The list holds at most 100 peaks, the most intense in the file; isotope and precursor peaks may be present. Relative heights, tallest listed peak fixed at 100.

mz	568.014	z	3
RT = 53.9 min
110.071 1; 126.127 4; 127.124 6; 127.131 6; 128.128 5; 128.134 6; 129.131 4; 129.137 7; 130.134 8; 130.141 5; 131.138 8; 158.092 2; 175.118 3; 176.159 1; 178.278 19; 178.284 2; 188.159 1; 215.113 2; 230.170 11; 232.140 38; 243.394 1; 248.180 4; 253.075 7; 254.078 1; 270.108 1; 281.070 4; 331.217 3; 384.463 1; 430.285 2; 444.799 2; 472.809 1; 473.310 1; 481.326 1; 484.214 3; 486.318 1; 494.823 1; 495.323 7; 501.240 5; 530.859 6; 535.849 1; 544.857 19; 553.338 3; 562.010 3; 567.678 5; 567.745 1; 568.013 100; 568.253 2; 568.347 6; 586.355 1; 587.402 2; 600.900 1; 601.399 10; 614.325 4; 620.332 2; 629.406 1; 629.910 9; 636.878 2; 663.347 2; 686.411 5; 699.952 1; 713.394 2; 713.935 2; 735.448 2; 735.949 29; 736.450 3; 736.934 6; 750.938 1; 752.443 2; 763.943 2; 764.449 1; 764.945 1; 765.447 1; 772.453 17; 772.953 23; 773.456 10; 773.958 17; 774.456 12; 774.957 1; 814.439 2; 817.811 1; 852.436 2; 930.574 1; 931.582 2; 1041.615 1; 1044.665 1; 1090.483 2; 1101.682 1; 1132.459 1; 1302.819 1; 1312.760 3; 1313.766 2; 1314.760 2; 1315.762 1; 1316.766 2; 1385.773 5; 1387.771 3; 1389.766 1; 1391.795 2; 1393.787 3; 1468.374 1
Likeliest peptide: (+229.16)-TVTK(+229.16)TVIGPDGR
Match confidence: confident
Formula: C69[13C]8H134N18[15N]2O22 | Matched intensity: 61% | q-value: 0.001 | Precursor neutral mass: 1701.020 Da
Assignments:
  568.01 prec^3+
  232.14 y2
  735.95 b10^2+
  544.86 b6^2+
  230.17 whole tag
  601.40 b7^2+
  629.91 b8^2+
  131.14 reporter ion
  130.13 reporter ion
  495.32 b5^2+
  129.14 reporter ion
  127.12 reporter ion
  127.13 reporter ion
  128.13 reporter ion
  568.35 prec^3+ isotope
  130.14 reporter ion
  686.41 y11^2+
  501.24 y5
  128.13 reporter ion
  129.13 reporter ion
  126.13 reporter ion
  614.33 y6
  175.12 y1
  484.21 y5-NH3
  562.01 prec-H2O^3+
  331.22 b1
  736.45 b10^2+ isotope
  430.29 b2
  713.39 y7
  814.44 y8
  215.11 y2-NH3
  158.09 y1-NH3
  636.88 y10^2+
  444.80 b4^2+
  270.11 GPD internal
  586.36 y9^2+
  535.85 b6-H2O^2+
  486.32 b5-H2O^2+

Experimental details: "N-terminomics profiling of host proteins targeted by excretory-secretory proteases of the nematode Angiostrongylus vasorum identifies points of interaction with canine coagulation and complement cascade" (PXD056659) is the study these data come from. Species in the dataset: Canis lupus familiaris and Angiostrongylus vasorum. The sample: material: plasma (citrate); health: healthy; tmt channels: Angiostrongylus vasorum ESP-treated and PBS control, 5 dogs each; extract: post-polymer N-terminal peptides (TAILS). Cleavage enzyme: trypsin. Instrument: Orbitrap Fusion Lumos, HCD.